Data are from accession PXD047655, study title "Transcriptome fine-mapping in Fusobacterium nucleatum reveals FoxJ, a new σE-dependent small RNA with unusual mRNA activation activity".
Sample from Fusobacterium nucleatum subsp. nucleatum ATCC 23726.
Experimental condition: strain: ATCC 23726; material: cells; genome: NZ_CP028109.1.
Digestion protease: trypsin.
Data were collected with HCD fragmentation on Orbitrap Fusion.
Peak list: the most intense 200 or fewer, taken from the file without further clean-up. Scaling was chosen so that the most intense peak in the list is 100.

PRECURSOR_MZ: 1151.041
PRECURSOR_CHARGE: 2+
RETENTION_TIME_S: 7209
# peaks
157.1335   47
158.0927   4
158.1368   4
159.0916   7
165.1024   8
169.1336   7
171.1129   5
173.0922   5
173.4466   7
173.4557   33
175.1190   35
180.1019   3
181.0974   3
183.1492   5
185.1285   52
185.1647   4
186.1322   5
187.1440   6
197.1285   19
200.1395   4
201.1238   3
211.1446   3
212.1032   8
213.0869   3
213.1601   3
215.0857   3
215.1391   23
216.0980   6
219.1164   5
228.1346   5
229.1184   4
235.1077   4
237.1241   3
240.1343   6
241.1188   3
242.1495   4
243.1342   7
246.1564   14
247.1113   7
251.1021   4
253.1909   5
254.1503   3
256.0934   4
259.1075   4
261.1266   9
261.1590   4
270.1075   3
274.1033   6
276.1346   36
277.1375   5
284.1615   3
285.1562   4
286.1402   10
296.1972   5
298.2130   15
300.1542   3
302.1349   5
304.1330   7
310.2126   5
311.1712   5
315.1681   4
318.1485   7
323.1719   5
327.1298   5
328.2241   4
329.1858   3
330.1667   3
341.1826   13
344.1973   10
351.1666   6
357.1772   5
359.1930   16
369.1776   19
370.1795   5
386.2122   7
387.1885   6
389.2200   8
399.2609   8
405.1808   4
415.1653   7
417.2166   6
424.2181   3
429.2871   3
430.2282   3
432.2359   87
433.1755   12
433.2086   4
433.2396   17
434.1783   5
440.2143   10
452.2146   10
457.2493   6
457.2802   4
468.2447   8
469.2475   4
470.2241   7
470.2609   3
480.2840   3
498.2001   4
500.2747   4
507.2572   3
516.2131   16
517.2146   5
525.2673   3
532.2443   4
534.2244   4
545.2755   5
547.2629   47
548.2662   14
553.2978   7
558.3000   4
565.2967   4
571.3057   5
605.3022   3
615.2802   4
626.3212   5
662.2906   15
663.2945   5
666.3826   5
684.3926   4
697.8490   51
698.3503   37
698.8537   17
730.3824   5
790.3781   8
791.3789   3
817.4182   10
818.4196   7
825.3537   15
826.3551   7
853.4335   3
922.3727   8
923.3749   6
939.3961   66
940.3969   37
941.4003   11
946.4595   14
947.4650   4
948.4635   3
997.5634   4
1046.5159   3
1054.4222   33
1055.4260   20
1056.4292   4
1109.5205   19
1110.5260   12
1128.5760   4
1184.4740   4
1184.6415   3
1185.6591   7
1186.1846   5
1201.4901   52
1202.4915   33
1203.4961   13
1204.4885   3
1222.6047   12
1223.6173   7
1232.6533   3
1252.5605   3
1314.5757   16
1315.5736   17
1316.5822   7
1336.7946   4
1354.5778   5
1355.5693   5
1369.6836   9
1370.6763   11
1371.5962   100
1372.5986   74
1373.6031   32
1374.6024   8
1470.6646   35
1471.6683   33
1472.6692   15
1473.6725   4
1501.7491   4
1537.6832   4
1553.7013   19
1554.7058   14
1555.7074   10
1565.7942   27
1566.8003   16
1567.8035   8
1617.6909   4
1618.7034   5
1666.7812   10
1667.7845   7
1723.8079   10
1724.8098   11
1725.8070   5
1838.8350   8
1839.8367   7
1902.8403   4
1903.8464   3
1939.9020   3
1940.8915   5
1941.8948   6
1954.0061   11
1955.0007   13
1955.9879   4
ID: AIITN[+0.9840]GLM[+15.9949]VGLFDNYDDWAR (98%)
Elemental formula: C103H153N25O33S | Matched intensity: 61% | Backbone bonds with an ion: 17 of 19 | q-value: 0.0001 | Taxon: Fusobacterium nucleatum | Measured neutral mass: 2300.067 Da | Residues the ladder does not order: A1-I2, N5-G6
Assignments: 175.1190 is y1, 246.1564 is y2, 432.2359 is y3, 547.2629 is y4, 662.2906 is y5, 825.3537 is y6, 939.3961 is y7, 1054.4222 is y8, 1201.4901 is y9, 1314.5757 is y10, 1371.5962 is y11, 1470.6646 is y12, 1617.6909 is y13, 1902.8403 is y16, 185.1285 is b2, 298.2130 is b3, 399.2609 is b4, 571.3057 is b6, 684.3926 is b7, 158.0927 is y1-NH3, 922.3727 is y7-NH3, 1184.4740 is y9-NH3, 1354.5778 is y11-NH3, 1553.7013 is y13-CH4SO, 1666.7812 is y14-CH4SO, 1723.8079 is y15-CH4SO, 1838.8350 is y16-CH4SO, 553.2978 is b6-H2O, 666.3826 is b7-H2O, 157.1335 is a2, 171.1129 is int GL, 187.1440 is int IT-CO, 197.1285 is int IT-H2O, 215.1391 is int IT, 219.1164 is int M[+15.9949]V-CO, 247.1113 is int M[+15.9949]V, 256.0934 is int TN[+0.9840]G-H2O, 261.1266 is int LM[+15.9949], 261.1590 is int LF, 274.1033 is int TN[+0.9840]G, 286.1402 is int N[+0.9840]GL, 304.1330 is int M[+15.9949]VG, 310.2126 is int IIT-H2O, 318.1485 is int GLM[+15.9949], 328.2241 is int IIT, 330.1667 is int ITN[+0.9840], 387.1885 is int ITN[+0.9840]G, 417.2166 is int GLM[+15.9949]V, 433.1755 is int N[+0.9840]GLM[+15.9949], 433.2086 is int GLFD, 159.0916 is imm. W, 158.1368 is a2 isotope, 186.1322 is b2 isotope, 433.2396 is y3 isotope, 434.1783 is int N[+0.9840]GLM[+15.9949] isotope, 548.2662 is y4 isotope, 663.2945 is y5 isotope, 826.3551 is y6 isotope, 923.3749 is y7-NH3 isotope, 940.3969 is y7 isotope, 941.4003 is y7 2nd isotope, 1055.4260 is y8 isotope, 1056.4292 is y8 2nd isotope, 1202.4915 is y9 isotope, 1203.4961 is y9 2nd isotope, 1315.5736 is y10 isotope, 1316.5822 is y10 2nd isotope, 1355.5693 is y11-NH3 isotope, 1372.5986 is y11 isotope, 1373.6031 is y11 2nd isotope, 1374.6024 is y11 3rd isotope, 1471.6683 is y12 isotope, 1472.6692 is y12 2nd isotope, 1473.6725 is y12 3rd isotope, 1554.7058 is y13-CH4SO isotope, 1555.7074 is y13-CH4SO 2nd isotope, 1618.7034 is y13 isotope, 1667.7845 is y14-CH4SO isotope, 1724.8098 is y15-CH4SO isotope, 1725.8070 is y15-CH4SO 2nd isotope, 1839.8367 is y16-CH4SO isotope, 1903.8464 is y16 isotope